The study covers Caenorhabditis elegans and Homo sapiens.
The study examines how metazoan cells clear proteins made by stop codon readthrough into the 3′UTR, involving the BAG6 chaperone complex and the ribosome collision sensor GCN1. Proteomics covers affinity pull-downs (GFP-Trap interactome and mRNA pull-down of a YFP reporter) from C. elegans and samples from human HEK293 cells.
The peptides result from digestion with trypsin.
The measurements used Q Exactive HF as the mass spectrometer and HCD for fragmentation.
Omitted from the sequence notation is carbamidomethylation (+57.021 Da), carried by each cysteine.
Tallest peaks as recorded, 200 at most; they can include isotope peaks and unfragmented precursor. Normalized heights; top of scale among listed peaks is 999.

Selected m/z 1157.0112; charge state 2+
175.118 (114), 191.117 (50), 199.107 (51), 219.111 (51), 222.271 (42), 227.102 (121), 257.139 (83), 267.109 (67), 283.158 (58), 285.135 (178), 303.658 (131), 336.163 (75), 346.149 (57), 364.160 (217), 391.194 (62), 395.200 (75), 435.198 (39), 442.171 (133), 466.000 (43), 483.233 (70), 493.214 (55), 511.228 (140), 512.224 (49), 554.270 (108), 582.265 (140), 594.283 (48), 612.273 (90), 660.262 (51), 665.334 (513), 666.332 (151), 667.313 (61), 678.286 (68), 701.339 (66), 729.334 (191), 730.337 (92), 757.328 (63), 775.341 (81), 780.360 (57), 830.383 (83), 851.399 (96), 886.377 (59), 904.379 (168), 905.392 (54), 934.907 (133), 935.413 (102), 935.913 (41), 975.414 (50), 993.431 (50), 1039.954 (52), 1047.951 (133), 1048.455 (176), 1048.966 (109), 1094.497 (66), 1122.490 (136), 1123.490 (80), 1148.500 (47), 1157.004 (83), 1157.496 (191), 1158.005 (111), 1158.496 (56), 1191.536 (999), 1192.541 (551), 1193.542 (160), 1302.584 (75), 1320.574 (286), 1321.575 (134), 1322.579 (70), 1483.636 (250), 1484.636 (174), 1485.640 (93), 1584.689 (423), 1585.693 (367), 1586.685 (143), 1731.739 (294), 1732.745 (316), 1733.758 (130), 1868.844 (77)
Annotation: 175.12 (y1 +R), 395.20 (y3 +GY), 665.33 (y6 +AAQ), 780.36 (y7 +D), 851.40 (y8 +A), 1094.50 (y10 +NE), 1191.54 (y11 +P), 1320.57 (y12 +E), 1483.64 (y13 +Y), 1584.69 (y14 +T), 1731.74 (y15 +F), 934.91 (y16++ +H), 1047.95 (y18++ +PE), 219.11 (b2 +AF), 582.27 (b5 +PEH), 729.33 (b6 +F), 830.38 (b7 +T), 993.43 (b8 +Y), 1122.49 (b9 +E), 1302.58 (y12-H2O), 191.12 (a2), 554.27 (a5), 701.34 (a6), 1148.50 (parent-NH3++), 1157.00 (parent++), 199.11 (internal PE-CO), 227.10 (internal PE), 257.14 (internal HF-CO), 267.11 (internal EH), 285.14 (internal HF), 346.15 (internal PEH-H2O), 364.16 (internal PEH), 511.23 (internal FPEH), 612.27 (internal PEHFT), 775.34 (internal PEHFTY), 666.33 (y6 M+1), 730.34 (b6 M+1), 935.41 (y16++ M+1), 935.91 (y16++ M+2), 1048.46 (y18++ M+1), 1123.49 (b9 M+1), 1157.50 (parent++ M+1), 1158.01 (parent++ M+2), 1158.50 (parent++ M+3), 1192.54 (y11 M+1), 1193.54 (y11 M+2), 1321.58 (y12 M+1), 1322.58 (y12 M+2), 1484.64 (y13 M+1), 1485.64 (y13 M+2), 1585.69 (y14 M+1), 1586.69 (y14 M+2), 1732.75 (y15 M+1), 1733.76 (y15 M+2)
Top hit: AFPEHFTYEPNEADAAQGYR
P(correct): 99%
Molecular formula: C104H141N27O34 | Calculated mass: 2312.0134 Da | Intensity explained: 84% | Bonds covered: 13 of 19 | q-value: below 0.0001 | Organism: Homo sapiens